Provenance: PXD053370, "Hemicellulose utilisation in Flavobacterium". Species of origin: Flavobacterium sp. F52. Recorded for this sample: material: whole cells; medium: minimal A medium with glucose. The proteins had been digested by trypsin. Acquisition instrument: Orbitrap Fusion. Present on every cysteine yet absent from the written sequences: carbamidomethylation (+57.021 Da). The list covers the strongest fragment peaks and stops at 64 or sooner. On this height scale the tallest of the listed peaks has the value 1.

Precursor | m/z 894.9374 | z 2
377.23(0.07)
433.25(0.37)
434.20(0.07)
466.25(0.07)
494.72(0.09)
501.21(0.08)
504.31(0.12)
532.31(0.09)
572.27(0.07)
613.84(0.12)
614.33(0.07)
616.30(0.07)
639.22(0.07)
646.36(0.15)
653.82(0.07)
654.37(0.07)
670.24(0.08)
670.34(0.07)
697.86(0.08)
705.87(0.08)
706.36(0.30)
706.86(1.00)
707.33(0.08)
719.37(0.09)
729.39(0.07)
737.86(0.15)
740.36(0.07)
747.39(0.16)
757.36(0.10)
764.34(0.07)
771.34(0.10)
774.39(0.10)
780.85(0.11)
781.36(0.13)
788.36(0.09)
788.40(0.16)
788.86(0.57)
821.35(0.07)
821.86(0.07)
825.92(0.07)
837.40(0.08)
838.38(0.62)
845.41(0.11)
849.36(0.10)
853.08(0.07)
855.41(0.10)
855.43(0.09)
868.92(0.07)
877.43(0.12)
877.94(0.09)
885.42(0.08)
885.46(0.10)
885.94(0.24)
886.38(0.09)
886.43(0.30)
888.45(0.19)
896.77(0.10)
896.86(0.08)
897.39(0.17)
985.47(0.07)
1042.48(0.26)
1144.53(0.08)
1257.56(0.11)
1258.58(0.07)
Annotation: 466.25 (y3) | 781.36 (y6) | 838.38 (y7) | 985.47 (y8) | 1042.48 (y9) | 572.27 (y10 2+) | 1257.56 (y11) | 707.33 (y13 2+) | 788.86 (y14 2+) | 845.41 (y15 2+) | 433.25 (b4) | 532.31 (b5) | 646.36 (b6) | 747.39 (b7) | 764.34 (y6-NH3) | 774.39 (y7-CH4SO) | 821.35 (y7-NH3) | 729.39 (b7-H2O) | 885.94 (prec-H2O 2+) | 886.43 (prec-NH3 2+) | 434.20 (YGVN internal)
Proposed peptides:
1. VIYGVNTGFGPM(ox)AQYR, high, 99%
Molecular formula: C81H121N21O23S
Matched intensity: 43%
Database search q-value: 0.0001
Stretches of unproven order: P11-A13, Q14-R16